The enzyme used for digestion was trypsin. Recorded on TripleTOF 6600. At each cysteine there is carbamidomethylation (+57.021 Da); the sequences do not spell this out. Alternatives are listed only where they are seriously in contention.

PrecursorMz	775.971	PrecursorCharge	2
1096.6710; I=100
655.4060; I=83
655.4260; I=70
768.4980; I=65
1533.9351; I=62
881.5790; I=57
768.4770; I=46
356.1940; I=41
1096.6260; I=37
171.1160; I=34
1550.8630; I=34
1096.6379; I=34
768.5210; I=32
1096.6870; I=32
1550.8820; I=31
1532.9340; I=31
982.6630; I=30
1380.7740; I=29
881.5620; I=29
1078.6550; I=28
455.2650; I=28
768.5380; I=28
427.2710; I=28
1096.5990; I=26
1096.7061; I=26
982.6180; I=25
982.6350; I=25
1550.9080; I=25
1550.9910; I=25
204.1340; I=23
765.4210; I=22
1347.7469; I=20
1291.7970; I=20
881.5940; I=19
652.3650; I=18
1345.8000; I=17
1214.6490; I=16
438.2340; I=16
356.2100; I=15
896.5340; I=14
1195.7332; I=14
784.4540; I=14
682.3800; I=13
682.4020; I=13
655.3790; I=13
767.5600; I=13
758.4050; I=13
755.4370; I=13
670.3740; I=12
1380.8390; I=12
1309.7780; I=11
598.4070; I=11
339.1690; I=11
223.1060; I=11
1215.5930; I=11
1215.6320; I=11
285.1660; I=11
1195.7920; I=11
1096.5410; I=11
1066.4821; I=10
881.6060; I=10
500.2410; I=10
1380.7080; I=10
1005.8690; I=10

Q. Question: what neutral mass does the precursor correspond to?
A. 1549.927 Da, which is the difference m/z − 1.00728 multiplied by 2.

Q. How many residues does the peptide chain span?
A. Its length is 16 residues.

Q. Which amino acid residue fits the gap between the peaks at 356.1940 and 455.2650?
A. The observed gap, 99.0710, agrees with the residue mass of valine (V), 99.0684.

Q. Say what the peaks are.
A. y2 +GK 204.1340; y7 655.4060; y8 +I 768.4980; y9 +I 881.5790; y10 +T 982.6350; y11 +N 1096.6710; y12 +V 1195.7332; y13 +N 1309.7780; y14 +A 1380.8390; b2 +AV 171.1160; b4 +AN 356.1940; b5 +V 455.2650; b9 896.5340; y11-H2O 1078.6550; y13-H2O 1291.7970; y14-NH3^2 682.4020; b4-NH3 339.1690; b5-NH3 438.2340; b8-H2O 765.4210

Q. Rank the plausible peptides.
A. {"AVANVNTIIGPALIGK": "99%"}

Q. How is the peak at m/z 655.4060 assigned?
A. The ion y7 gives the peak at m/z 655.4060; it corresponds to the last 7 residues (GPALIGK), charge 1+.

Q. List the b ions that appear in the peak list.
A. b2, b4, b5 and b9.

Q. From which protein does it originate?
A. phosphopyruvate hydratase (LOC107908720, A0A1U8JMH1), residues 67 to 82 (not unique: other genes encoding it, 5).

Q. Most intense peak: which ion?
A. The ion y11 accounts for m/z 1096.6710: the last 11 residues (NTIIGPALIGK), charge 1+.